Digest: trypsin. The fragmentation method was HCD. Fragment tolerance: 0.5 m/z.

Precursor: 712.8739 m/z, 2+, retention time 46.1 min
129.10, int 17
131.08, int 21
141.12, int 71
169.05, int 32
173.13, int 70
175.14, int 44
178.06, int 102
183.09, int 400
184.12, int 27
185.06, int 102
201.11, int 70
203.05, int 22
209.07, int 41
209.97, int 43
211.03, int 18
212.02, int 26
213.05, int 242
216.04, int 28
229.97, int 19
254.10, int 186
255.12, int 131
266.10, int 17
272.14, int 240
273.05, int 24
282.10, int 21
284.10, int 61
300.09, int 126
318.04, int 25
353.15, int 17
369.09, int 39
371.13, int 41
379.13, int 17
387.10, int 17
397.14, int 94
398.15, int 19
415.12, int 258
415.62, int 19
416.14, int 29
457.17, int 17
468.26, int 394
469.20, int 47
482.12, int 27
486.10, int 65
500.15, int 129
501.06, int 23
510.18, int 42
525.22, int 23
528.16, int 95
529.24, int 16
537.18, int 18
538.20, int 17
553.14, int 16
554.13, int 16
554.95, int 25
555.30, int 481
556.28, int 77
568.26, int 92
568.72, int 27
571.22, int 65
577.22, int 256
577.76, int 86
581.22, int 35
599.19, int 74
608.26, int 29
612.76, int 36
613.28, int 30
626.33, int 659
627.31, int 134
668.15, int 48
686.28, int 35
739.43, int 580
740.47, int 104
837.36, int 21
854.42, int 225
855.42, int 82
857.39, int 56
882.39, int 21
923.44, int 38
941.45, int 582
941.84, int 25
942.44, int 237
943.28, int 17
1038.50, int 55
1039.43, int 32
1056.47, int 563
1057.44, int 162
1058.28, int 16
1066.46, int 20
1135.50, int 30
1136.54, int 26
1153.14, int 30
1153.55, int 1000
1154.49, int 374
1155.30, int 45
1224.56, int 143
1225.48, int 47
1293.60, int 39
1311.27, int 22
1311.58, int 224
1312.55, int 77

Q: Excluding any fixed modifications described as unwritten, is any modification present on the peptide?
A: None to report.

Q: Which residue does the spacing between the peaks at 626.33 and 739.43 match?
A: A difference of 113.10 is observed; it matches leucine or isoleucine (L/I), residue mass 113.08.

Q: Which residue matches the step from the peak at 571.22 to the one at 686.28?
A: Observed difference: 115.06. Matching residue: aspartate (D). Residue mass: 115.03.

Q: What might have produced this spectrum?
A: ISAPDSDLASPVPR - confident, 99%

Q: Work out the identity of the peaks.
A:
m/z 173.13: a(2)
m/z 175.14: y(1)
m/z 183.09: b(2)-H2O
m/z 201.11: b(2)
m/z 254.10: b(3)-H2O or y(2)-H2O
m/z 272.14: y(2) or b(3)
m/z 353.15: y(3)-H2O
m/z 369.09: b(4)
m/z 371.13: y(3)
m/z 468.26: y(4)
m/z 469.20: y(4) M+1
m/z 555.30: y(5)
m/z 556.28: y(5) M+1
m/z 568.26: y(11)-H2O 2+
m/z 571.22: b(6)
m/z 577.22: y(11) 2+
m/z 608.26: y(6)-H2O
m/z 612.76: y(12) 2+
m/z 626.33: y(6)
m/z 627.31: y(6) M+1
m/z 686.28: b(7)
m/z 739.43: y(7)
m/z 740.47: y(7) M+1
m/z 837.36: y(8)-NH3
m/z 854.42: y(8)
m/z 855.42: y(8) M+1
m/z 923.44: y(9)-H2O
m/z 941.45: y(9)
m/z 1038.50: y(10)-H2O
m/z 1056.47: y(10)
m/z 1057.44: y(10) M+1
m/z 1153.55: y(11)
m/z 1154.49: y(11) M+1
m/z 1224.56: y(12)
m/z 1225.48: y(12) M+1
m/z 1293.60: y(13)-H2O
m/z 1311.58: y(13)
m/z 1312.55: y(13) M+1

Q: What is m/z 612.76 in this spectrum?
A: Peak m/z 612.76 -> y(12) 2+: the last 12 residues (APDSDLASPVPR), charge 2+.

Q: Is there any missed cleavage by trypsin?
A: Missed cleavages: none.